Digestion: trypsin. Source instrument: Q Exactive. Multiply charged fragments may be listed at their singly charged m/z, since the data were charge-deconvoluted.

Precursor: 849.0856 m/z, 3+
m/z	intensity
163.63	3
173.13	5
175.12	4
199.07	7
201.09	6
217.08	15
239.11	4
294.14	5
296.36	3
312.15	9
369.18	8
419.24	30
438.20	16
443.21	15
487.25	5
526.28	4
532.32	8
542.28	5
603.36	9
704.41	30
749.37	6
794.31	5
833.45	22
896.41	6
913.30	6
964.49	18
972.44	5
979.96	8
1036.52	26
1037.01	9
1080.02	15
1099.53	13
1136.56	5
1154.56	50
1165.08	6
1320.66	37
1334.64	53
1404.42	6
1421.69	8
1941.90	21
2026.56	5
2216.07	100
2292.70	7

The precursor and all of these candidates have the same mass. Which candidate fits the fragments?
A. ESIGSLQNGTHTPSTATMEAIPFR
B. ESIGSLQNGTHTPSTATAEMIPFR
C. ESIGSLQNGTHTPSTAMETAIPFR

Option C. b and y ions matched to peaks: 14 for A, 13 for B and 16 for C.

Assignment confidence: 99%
Fragment ions:
175.12: y1
419.24: y3
532.32: y4
603.36: y5
704.41: y6
833.45: y7
964.49: y8
1136.56: y10
1320.66: y12
1421.69: y13
979.96: y18²⁺
1036.52: y19²⁺
1080.02: y20²⁺
2216.07: y21
1165.08: y22²⁺
217.08: b2
1941.90: y18-NH3
1099.53: y21-H2O²⁺
199.07: b2-H2O
312.15: b3-H2O
369.18: b4-H2O
239.11: internal-TH